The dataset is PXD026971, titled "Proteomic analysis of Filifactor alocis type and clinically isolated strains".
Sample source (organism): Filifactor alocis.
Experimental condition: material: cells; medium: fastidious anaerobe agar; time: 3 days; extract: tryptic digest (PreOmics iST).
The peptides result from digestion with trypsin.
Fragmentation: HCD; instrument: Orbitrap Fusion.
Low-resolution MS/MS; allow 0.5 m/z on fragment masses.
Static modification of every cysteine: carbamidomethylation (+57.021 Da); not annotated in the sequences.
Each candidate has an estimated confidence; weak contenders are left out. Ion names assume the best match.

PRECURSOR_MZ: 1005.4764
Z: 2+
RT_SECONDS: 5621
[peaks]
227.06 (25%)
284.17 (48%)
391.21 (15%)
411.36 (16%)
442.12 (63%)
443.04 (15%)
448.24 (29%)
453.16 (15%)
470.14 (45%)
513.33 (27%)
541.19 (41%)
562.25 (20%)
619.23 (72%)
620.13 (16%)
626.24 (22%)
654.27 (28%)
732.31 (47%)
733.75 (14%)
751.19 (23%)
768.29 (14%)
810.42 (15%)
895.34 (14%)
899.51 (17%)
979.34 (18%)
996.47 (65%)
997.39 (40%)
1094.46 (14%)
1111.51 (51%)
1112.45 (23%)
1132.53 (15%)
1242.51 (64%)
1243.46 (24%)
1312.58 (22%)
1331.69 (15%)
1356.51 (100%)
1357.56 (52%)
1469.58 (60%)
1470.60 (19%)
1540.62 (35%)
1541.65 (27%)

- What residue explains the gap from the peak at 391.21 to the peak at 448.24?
  Peak-to-peak difference 57.03; matches glycine (G), residue mass 57.02.

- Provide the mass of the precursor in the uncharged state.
  Computed: 2008.938 Da. Method: (m/z − 1.00728) × 2.

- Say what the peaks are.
  227.06  b2
284.17  b3
391.21  y3
442.12  a4
448.24  y4
453.16  b4-NH3
470.14  b4
513.33  a5
541.19  b5
562.25  y5
619.23  y6
620.13  y6 13C
626.24  a6
654.27  b6
732.31  y7
751.19  b7-NH3
768.29  b7
895.34  y8
899.51  b8
979.34  y9-NH3
1094.46  y10-NH3
1111.51  y10
1112.45  y10 13C
1242.51  y11
1243.46  y11 13C
1356.51  y12
1357.56  y12 13C
1469.58  y13
1470.60  y13 13C
1540.62  y14
1541.65  y14 13C

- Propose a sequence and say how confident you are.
    PEGWALNMDTYIGNGPFK - near certain

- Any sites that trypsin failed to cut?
  None.